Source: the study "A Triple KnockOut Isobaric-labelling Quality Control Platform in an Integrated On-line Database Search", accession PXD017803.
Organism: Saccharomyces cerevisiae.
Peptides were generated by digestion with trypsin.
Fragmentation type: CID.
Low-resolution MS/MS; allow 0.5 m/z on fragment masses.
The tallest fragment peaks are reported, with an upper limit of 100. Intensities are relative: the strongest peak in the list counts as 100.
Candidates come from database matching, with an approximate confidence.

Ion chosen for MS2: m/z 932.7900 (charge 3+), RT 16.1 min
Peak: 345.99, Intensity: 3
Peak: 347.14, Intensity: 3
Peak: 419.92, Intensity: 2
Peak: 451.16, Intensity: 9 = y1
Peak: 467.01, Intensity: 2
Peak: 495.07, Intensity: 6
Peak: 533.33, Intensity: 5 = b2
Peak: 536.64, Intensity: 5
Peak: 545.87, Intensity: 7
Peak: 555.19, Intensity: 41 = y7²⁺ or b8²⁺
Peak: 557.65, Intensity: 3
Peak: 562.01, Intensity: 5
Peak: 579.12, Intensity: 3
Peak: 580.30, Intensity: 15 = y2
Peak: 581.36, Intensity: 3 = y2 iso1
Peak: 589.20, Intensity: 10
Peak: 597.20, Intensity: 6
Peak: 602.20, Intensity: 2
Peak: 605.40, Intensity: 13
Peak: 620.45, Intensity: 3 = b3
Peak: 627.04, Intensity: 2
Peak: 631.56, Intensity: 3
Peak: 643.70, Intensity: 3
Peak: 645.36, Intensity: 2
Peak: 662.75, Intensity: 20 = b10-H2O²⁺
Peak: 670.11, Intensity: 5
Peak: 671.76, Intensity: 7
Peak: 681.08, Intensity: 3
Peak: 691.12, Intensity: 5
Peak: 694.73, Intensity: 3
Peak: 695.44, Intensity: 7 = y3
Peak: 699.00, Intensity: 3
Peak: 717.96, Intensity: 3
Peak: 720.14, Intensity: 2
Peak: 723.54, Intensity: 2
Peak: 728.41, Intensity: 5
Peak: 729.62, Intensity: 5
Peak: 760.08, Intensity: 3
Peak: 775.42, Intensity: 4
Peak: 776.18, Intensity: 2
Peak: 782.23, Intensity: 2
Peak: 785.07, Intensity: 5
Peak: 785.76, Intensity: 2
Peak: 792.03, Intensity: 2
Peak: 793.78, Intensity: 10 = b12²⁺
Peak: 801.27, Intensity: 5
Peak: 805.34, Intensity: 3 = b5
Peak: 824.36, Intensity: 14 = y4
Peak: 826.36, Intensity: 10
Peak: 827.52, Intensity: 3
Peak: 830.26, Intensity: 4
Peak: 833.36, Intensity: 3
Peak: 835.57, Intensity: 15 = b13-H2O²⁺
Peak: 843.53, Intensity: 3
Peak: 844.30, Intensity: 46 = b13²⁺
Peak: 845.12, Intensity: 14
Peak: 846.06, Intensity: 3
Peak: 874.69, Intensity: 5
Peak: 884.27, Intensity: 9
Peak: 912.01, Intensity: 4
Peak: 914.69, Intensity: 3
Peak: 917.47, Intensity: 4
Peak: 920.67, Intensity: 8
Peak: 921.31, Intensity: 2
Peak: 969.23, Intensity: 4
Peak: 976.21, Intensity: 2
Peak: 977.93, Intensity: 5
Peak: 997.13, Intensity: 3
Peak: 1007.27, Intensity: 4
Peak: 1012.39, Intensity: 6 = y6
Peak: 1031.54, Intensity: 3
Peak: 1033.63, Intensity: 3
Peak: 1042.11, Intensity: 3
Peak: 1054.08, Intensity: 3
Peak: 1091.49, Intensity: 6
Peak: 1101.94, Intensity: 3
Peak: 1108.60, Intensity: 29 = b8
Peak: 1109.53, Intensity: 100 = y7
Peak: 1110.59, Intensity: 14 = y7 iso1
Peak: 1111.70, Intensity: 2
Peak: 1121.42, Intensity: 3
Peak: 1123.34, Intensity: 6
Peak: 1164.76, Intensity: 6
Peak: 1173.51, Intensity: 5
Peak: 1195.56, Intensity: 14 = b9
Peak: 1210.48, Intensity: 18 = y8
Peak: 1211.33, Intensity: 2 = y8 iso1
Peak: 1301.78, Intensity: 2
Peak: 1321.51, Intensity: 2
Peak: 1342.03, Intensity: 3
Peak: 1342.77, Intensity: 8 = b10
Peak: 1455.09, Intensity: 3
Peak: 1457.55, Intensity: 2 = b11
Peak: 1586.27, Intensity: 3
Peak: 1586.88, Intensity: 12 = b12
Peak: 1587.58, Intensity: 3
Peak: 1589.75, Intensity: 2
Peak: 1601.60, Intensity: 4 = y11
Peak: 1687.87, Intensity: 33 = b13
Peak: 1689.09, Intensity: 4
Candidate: (+304.21)-DISANTTTSFDETPSTEDEK(+304.21) (confidence 0.99)
PTMs: an iTRAQ 8-plex tag on the N-terminus and an iTRAQ 8-plex tag on K20 | Calculated monoisotopic mass: 2795.3446 Da | Mass error: +1.3 ppm | Protein: Uncharacterized protein YPR148C (YPR148C, Q06523) | Location: 306-325 | Organism: Saccharomyces cerevisiae | Observed mass: 2795.348 Da | Order not fixed by the main ion series: D1-I2, A4-N5, S15-T16